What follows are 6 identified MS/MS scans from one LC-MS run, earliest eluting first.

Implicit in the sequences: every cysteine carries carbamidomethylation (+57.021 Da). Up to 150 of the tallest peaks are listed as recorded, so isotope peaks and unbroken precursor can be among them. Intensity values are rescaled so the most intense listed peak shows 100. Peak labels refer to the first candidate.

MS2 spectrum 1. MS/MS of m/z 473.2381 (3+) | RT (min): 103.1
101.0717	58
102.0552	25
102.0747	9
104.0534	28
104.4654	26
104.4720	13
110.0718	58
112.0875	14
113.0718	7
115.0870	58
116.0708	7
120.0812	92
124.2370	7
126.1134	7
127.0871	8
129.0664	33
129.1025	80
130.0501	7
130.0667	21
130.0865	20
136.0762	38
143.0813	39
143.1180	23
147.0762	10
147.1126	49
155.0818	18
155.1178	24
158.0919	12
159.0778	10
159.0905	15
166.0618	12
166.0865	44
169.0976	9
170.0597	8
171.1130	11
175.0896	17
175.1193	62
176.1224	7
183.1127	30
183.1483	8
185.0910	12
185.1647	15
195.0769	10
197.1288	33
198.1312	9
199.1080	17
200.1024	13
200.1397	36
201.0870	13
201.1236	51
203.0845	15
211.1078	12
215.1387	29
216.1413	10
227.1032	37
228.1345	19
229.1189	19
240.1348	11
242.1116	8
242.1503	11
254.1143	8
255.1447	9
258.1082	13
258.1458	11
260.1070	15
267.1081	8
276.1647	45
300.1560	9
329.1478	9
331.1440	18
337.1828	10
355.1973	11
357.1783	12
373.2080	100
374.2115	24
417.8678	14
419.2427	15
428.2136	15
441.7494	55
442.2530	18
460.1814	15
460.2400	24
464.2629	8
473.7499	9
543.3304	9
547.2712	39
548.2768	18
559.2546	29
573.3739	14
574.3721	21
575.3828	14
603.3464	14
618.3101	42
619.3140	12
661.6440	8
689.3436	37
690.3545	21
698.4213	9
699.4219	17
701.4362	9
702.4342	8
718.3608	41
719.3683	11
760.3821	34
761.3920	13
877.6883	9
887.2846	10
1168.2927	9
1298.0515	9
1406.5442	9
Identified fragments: y1 = 147.1126; y3 = 373.2080; y4 = 460.2400; y5 = 547.2712; y6 = 618.3101; y7 = 689.3436; y8 = 760.3821; b2 = 203.0845; b3 = 260.1070; b4 = 331.1440; b5 = 460.1814; b6 = 559.2546; y1-H2O = 129.1025; y1-NH3 = 130.0865; y2-H2O = 258.1458; y2-NH3(2+) = 130.0667; y3-H2O = 355.1973; a2 = 175.0896; int. AGA = 200.1024; int. VAA = 242.1503; int. GAE = 258.1082; int. AEV = 300.1560; int. AGAE = 329.1478; int. GAEV = 357.1783; imm. E = 102.0552; imm. M = 104.0534; y3+i = 374.2115; y5+i = 548.2768; y6+i = 619.3140; y8+i = 761.3920
Assignment: MAGAEVVAAASSPEK (99%)
Chemical formula: C59H100N16O22S; Intensity explained: 33%; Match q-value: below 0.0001; Order taken from the database: M1-A2, P13-E14

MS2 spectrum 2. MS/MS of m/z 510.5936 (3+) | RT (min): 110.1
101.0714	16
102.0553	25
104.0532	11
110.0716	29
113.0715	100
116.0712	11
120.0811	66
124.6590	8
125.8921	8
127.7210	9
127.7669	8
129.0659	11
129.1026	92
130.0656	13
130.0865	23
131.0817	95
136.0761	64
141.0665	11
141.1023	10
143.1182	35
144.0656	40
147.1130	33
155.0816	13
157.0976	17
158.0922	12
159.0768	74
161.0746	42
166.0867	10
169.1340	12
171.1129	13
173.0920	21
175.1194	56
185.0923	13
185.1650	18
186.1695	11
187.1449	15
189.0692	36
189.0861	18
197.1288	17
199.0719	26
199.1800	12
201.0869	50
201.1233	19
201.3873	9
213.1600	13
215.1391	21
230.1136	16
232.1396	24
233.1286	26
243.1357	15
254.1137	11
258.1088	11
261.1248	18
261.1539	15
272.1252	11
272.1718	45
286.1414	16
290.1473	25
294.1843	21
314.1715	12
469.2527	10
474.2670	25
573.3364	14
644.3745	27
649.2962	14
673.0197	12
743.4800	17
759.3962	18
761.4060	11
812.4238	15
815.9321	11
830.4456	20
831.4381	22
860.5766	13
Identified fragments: y1 = 147.1130; y3 = 261.1539; y3(2+) = 131.0817; y5 = 469.2527; y8 = 812.4238; b2 = 159.0768; b3 = 230.1136; y1-H2O = 129.1026; y1-NH3 = 130.0865; b2-H2O = 141.0665; imm. E = 102.0553; imm. M = 104.0532; imm. H = 110.0716
Assignment: SAAEIVM(ox)TELHAGGK (90%)
Chemical formula: C64H108N18O23S; Intensity explained: 25%; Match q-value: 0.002; Order taken from the database: S1-A2, E4-M7, T8-L10, H11-A12
Further peaks fit a co-eluting peptide: GMADAVLEGR/2 at m/z 509.75, with y1 = 175.1194; b2 = 189.0692; y2 = 232.1396; y4 = 474.2670; y5 = 573.3364; y6 = 644.3745; y7 = 759.3962

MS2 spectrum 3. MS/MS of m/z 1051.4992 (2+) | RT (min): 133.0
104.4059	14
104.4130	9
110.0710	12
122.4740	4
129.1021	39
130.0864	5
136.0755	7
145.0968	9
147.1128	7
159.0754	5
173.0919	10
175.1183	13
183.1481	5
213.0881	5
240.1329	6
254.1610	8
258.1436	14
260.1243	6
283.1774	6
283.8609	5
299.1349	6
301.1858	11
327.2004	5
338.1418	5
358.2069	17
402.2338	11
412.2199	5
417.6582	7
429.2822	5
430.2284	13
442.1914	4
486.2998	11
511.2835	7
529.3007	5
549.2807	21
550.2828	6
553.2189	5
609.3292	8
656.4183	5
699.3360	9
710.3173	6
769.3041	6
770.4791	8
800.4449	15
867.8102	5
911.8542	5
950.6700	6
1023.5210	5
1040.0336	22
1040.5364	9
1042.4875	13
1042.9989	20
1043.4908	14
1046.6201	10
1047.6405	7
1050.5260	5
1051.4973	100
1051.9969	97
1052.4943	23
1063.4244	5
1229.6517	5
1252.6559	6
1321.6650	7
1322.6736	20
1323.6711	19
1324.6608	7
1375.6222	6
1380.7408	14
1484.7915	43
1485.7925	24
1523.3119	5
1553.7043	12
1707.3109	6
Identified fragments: y1 = 175.1183; y4 = 549.2807; y13 = 1375.6222; b2 = 254.1610; b9 = 1023.5210; b15 = 1553.7043; b6-NH3 = 710.3173; p-H2O(2+) = 1042.4875; p-NH3(2+) = 1042.9989; p(2+) = 1051.4973; y4+i = 550.2828; p(2+)+i = 1051.9969; p(2+)+2i = 1052.4943
Assignment: RPECIAPAQPGGGFDLTCR (90%)
Chemical formula: C88H140N28O28S2; Intensity explained: 36%; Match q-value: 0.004; Order taken from the database: R1-P2, E3-A6, P7-Q9, P10-D15, L16-C18

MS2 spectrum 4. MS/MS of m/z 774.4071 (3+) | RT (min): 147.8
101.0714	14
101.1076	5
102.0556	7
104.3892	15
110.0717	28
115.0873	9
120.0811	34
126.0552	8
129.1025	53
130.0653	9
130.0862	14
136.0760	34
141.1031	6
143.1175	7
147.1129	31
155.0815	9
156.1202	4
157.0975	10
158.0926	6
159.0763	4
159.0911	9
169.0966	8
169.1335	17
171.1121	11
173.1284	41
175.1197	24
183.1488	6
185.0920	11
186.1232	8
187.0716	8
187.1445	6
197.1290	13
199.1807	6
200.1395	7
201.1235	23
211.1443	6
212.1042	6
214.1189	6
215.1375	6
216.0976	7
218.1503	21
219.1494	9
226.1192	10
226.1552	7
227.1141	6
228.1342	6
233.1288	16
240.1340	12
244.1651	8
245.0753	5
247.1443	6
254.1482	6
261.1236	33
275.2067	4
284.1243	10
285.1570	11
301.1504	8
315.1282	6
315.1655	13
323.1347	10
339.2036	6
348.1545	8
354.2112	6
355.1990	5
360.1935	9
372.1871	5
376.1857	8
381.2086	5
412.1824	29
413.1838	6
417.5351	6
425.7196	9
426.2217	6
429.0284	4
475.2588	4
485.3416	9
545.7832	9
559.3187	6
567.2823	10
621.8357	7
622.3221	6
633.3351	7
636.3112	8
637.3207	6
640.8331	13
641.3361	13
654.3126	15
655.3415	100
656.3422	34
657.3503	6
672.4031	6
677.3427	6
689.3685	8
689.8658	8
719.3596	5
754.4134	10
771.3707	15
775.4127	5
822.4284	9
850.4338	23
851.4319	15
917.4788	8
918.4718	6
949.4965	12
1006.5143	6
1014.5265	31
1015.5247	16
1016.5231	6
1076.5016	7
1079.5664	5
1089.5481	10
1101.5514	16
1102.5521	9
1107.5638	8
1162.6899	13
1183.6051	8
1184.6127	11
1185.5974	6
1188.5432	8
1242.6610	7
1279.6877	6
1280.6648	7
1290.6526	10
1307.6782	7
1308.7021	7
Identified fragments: y1 = 147.1129; y2 = 244.1651; y6 = 655.3415; y7 = 754.4134; y8 = 917.4788; y9 = 1014.5265; y10 = 1101.5514; b4 = 567.2823; b5 = 654.3126; b6(2+) = 376.1857; b7 = 850.4338; b7(2+) = 425.7196; b8 = 949.4965; b8(2+) = 475.2588; b9 = 1006.5143; b10 = 1107.5638; b12 = 1307.6782; y1-H2O = 129.1025; y1-NH3 = 130.0862; y2-H2O = 226.1552; y3-H2O = 354.2112; y3-NH3 = 355.1990; b2-NH3 = 227.1141; b5-H2O = 636.3112; b10-H2O = 1089.5481; b10-NH3(2+) = 545.7832; b12-NH3 = 1290.6526; a12 = 1279.6877; int. VPG = 254.1482; int. PGE = 284.1243; int. GEQ = 315.1282; int. SPY = 348.1545; int. PYV = 360.1935; int. PGEQ = 412.1824; imm. Q = 101.0714; imm. K = 101.1076; imm. E = 102.0556; imm. H = 110.0717; imm. Y = 136.0760; imm. W = 159.0911; int. PGEQ+i = 413.1838; b7(2+)+i = 426.2217; y6+i = 656.3422; y6+2i = 657.3503; b7+i = 851.4319; y9+i = 1015.5247; y9+2i = 1016.5231; y10+i = 1102.5521
Assignment: SRHWSPVVGTLSPYVPGEQPK (99%)
Chemical formula: C106H161N29O30; Intensity explained: 48%; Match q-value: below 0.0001; Order taken from the database: S1-W4, P16-Q19

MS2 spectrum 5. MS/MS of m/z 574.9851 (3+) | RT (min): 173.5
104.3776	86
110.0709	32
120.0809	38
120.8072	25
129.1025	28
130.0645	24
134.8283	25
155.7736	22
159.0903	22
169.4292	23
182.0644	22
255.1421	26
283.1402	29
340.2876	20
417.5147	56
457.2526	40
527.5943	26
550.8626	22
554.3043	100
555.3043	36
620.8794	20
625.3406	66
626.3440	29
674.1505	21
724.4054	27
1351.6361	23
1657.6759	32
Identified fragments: y4 = 457.2526; y5 = 554.3043; y6 = 625.3406; y7 = 724.4054; y2-NH3 = 255.1421; int. PGQ = 283.1402; y5+i = 555.3043; y6+i = 626.3440
Assignment: IGVLTTGDELVAPGQPR (90%)
Chemical formula: C75H127N21O25; Intensity explained: 38%; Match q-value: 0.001; Order taken from the database: I1-L10, G14-R17

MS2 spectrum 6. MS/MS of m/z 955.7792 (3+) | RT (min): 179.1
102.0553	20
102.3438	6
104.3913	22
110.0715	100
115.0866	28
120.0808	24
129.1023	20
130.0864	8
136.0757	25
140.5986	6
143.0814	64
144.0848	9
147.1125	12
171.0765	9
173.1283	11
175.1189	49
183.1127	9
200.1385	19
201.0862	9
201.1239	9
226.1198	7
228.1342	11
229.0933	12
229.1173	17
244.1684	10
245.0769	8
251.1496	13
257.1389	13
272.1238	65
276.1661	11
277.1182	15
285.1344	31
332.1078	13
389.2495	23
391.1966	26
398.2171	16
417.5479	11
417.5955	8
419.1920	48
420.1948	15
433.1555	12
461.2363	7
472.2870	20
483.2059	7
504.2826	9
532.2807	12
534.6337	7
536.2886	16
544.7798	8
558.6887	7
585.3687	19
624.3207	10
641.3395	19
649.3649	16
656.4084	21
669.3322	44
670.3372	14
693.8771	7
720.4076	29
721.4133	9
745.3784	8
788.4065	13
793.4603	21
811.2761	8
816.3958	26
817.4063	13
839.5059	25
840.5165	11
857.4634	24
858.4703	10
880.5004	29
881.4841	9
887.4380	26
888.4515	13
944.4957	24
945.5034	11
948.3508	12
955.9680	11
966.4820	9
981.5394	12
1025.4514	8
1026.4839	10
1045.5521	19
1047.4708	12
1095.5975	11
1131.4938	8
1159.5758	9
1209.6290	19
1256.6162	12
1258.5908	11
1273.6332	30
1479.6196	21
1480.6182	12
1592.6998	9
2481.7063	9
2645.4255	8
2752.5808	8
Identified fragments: y1 = 175.1189; y2 = 276.1661; y3 = 389.2495; y4 = 536.2886; y5 = 649.3649; y6 = 720.4076; y7 = 857.4634; y8 = 944.4957; y9 = 1045.5521; y10 = 1159.5758; y11 = 1273.6332; b2 = 143.0814; b3 = 272.1238; b4 = 419.1920; b5 = 532.2807; b6 = 669.3322; b7 = 816.3958; b8 = 887.4380; b9 = 1047.4708; b13 = 1479.6196; b14 = 1592.6998; y4-CH4SO = 472.2870; y5-CH4SO = 585.3687; y6-CH4SO = 656.4084; y8-CH4SO = 880.5004; y9-CH4SO = 981.5394; y11-CH4SO = 1209.6290; y11-NH3 = 1256.6162; a2 = 115.0866; a4 = 391.1966; a5 = 504.2826; a6 = 641.3395; a7 = 788.4065; int. IN-CO = 200.1385; int. AE = 201.0862; int. DI-CO = 201.1239; int. IN = 228.1342; int. NN = 229.0933; int. DI = 229.1173; int. ED = 245.0769; int. IH = 251.1496; int. HF-CO = 257.1389; int. EF = 277.1182; int. HF = 285.1344; int. SED = 332.1078; int. FIH = 398.2171; int. TSED = 433.1555; int. AEFI = 461.2363; imm. E = 102.0553; imm. H = 110.0715; imm. F = 120.0808; b2+i = 144.0848; b4+i = 420.1948; b6+i = 670.3372; y6+i = 721.4133; b7+i = 817.4063; y7+i = 858.4703; y8+i = 945.5034; b13+i = 1480.6182
Assignment: AAEFIHFACTSEDINNTSHALM(ox)LTR (99%)
Chemical formula: C122H189N35O41S2; Intensity explained: 75%; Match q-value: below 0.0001; Order taken from the database: T10-D13

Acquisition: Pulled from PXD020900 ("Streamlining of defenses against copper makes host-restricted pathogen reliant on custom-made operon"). Origin (species): Bordetella bronchiseptica. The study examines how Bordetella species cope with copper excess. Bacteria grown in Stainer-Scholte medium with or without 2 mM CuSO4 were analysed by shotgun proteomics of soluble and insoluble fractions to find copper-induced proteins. Recorded for this sample: material: cells; medium: Stainer-Scholte medium. Proteolysis: trypsin. What were the spectra measured on? Q Exactive.